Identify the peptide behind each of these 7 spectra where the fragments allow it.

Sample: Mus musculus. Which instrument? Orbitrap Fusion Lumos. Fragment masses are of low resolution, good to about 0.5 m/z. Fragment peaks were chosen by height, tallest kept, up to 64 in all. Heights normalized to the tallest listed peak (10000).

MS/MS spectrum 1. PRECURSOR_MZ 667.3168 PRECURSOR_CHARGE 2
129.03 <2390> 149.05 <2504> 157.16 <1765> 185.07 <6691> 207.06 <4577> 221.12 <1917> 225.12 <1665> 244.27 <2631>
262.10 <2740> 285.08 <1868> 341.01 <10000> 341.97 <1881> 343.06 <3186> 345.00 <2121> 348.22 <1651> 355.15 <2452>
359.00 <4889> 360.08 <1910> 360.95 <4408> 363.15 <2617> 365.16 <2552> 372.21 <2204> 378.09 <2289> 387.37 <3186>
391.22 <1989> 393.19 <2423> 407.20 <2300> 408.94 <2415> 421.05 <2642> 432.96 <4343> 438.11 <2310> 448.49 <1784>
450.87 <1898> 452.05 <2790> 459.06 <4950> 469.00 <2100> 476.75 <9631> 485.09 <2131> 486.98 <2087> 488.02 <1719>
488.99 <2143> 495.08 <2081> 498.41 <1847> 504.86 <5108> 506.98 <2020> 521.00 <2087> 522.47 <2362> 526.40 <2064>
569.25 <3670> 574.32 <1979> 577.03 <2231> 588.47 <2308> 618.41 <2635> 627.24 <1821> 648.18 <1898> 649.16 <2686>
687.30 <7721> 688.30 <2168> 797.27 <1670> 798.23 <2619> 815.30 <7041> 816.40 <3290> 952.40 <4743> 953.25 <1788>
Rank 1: ALVHQLS[+79.9663]NESR
Estimated confidence: highly likely, 90%
Competing matches: ALVHQLSNES[+79.9663]R [less likely, 5%]
The peaks do not settle the modification site.
Marked peaks for the leading candidate: 476.75 (y_8-98(2+)) | 687.30 (y_6-98) | 815.30 (y_7-98) | 185.07 (b_2) | 504.86 (y_4) | 952.40 (y_8-98) | 816.40 (y_7-98 iso1) | 262.10 (y_2) | 421.05 (b_4) | 618.41 (precursor-98(2+)) | 393.19 (a_4 or y_6(2+)) | 688.30 (y_6-98 iso1) | 391.22 (y_3) | 953.25 (y_8-98 iso1)

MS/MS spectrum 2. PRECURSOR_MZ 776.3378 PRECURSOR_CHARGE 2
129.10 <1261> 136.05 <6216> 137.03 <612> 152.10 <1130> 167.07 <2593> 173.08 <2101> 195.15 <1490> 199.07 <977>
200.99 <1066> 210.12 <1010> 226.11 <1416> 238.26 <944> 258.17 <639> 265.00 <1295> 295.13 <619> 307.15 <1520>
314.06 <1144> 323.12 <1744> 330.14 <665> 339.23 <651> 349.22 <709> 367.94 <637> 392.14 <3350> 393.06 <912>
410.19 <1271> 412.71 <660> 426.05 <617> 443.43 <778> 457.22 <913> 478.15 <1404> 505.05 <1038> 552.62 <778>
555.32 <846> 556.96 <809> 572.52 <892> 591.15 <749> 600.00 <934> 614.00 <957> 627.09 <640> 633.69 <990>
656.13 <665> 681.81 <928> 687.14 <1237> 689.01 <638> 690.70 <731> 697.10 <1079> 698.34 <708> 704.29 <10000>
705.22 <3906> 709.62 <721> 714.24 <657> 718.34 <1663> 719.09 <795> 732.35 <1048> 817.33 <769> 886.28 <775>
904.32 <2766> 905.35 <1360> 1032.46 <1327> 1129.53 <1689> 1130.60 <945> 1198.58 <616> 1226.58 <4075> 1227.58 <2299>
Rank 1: GTPS[+79.9663]PQSIPEESSR
Estimated confidence: highly likely, 85%
Competing matches: GT[+79.9663]PSPQSIPEESSR [less likely, 10%]
The peaks do not settle the modification site.
Marked peaks for the leading candidate: 704.29 (y_6) | 705.22 (y_6 iso1) | 904.32 (y_8) | 1129.53 (y_10) | 478.15 (y_4) | 905.35 (y_8 iso1) | 1032.46 (y_9) | 1130.60 (y_10 iso1) | 600.00 (y_11-98(2+)) | 886.28 (y_8-18) | 817.33 (y_7) | 349.22 (y_3) | 1198.58 (y_11-98)

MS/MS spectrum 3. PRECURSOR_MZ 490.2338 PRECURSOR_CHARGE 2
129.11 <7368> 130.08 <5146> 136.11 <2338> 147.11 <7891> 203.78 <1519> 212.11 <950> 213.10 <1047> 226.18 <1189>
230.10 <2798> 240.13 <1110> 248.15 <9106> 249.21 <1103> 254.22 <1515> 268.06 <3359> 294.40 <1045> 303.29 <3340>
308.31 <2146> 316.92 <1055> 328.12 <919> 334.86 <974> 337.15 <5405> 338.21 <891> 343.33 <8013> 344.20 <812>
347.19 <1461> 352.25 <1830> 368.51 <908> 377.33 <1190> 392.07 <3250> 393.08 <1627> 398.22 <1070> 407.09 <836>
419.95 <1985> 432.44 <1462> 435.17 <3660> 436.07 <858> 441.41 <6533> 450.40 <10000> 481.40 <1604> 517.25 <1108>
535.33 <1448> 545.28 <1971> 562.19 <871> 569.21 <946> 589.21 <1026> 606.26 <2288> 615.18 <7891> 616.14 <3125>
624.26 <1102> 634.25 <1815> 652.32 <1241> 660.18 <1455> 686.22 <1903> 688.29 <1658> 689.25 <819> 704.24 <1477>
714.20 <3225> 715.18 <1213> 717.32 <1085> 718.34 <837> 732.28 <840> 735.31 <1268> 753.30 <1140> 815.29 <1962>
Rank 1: QHVTLSS[+79.9663]K
Estimated confidence: more likely than not, 70%
Competing matches: QHVTLS[+79.9663]SK [less likely, 25%]
The peaks do not settle the modification site.
Marked peaks for the leading candidate: 248.15 (b_2-18) | 147.11 (y_1) | 615.18 (y_5) | 129.11 (y_1-18) | 441.41 (precursor-98(2+)) | 337.15 (a_3) | 303.29 (y_3-98) | 714.20 (y_6) | 616.14 (y_5 iso1) | 308.31 (y_5(2+)) | 815.29 (b_7-18) | 481.40 (precursor-18(2+)) | 347.19 (b_3-18) | 735.31 (b_7-98) | 715.18 (y_6 iso1) | 753.30 (y_7-98) | 517.25 (y_5-98) | 562.19 (b_5-17)

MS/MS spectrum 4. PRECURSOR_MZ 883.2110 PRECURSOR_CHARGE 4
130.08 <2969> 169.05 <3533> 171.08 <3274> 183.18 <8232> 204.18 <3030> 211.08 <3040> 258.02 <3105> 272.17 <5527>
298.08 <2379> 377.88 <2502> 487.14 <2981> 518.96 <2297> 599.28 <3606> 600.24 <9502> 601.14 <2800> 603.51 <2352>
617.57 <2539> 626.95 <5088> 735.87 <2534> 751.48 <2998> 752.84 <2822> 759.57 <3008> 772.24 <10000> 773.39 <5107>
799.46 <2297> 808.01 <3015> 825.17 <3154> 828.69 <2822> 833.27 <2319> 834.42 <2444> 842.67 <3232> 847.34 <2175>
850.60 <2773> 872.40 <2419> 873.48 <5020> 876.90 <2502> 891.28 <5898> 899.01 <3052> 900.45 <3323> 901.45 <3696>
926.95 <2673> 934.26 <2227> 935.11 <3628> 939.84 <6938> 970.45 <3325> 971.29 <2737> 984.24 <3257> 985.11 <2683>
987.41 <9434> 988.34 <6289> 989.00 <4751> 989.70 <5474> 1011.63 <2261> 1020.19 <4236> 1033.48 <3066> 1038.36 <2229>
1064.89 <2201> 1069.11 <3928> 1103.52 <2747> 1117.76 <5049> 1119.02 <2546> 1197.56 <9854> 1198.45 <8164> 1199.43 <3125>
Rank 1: no reliable match

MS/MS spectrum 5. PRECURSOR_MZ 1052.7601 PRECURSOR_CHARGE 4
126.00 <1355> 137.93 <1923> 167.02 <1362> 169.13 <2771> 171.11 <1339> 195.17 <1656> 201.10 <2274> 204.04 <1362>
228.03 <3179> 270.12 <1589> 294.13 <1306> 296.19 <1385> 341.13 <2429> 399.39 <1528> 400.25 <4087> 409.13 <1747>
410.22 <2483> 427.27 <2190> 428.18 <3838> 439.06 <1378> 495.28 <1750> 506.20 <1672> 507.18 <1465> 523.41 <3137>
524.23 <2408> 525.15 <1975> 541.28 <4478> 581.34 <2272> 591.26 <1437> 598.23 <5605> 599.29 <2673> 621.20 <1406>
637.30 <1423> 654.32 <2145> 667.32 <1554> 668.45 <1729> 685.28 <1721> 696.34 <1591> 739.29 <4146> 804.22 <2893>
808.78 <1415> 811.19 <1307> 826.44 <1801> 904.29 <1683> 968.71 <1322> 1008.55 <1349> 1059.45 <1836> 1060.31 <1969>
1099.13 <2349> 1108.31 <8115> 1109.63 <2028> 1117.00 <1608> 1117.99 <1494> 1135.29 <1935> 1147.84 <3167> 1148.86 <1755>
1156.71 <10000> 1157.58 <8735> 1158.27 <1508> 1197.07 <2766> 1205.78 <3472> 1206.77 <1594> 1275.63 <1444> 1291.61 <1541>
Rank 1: unknown

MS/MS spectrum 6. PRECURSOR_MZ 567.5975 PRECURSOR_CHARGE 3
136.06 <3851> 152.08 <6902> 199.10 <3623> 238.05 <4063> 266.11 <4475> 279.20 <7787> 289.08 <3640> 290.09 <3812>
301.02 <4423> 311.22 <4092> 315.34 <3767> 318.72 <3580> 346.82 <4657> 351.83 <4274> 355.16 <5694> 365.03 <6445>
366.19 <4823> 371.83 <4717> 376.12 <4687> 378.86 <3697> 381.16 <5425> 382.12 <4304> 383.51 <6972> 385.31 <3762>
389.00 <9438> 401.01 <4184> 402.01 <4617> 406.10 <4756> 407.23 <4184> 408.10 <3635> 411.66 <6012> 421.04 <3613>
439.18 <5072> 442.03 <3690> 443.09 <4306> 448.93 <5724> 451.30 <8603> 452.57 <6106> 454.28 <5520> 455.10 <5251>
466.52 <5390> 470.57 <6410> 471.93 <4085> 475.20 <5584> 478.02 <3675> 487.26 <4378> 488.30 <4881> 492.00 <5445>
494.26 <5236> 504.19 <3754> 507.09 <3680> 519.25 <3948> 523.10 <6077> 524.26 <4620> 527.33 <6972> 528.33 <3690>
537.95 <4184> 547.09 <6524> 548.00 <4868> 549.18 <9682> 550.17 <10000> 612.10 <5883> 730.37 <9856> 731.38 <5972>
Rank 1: none found

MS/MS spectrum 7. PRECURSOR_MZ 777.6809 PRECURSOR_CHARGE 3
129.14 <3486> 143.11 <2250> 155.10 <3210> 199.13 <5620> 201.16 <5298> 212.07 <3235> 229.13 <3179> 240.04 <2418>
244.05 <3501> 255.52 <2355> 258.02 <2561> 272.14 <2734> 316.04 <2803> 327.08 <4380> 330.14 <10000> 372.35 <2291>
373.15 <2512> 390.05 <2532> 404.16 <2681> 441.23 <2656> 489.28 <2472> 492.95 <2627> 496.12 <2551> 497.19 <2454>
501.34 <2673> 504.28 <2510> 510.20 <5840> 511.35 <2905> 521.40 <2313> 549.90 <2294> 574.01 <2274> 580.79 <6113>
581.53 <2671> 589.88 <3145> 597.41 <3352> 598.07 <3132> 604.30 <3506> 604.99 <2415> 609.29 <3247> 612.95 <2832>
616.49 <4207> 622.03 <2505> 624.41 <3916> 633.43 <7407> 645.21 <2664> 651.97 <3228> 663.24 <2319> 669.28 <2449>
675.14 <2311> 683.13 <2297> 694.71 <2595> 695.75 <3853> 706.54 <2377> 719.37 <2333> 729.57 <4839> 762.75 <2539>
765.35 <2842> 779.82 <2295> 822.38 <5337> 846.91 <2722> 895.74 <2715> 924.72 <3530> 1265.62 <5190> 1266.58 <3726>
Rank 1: VESAGPGGDS[+79.9663]EPTGSTGALAHTPR
Estimated confidence: highly likely, 95%
Competing matches: -
Marked peaks: 633.43 (y_13(2+)) | 510.20 (y_4) | 822.38 (y_8) | 201.16 (a_2) | 1265.62 (y_13) | 695.75 (b_15-18(2+) or y_22-18(3+)) | 1266.58 (y_13 iso1) | 229.13 (b_2) | 598.07 (b_7 or y_18(3+)) | 765.35 (y_7) | 316.04 (b_3) | 272.14 (y_2) | 846.91 (y_18-98(2+)) | 895.74 (y_18(2+) or y_19-98(2+)) | 373.15 (y_3) | 706.54 (b_16-98(2+)) | 255.52 (y_4(2+)) | 521.40 (y_15(3+))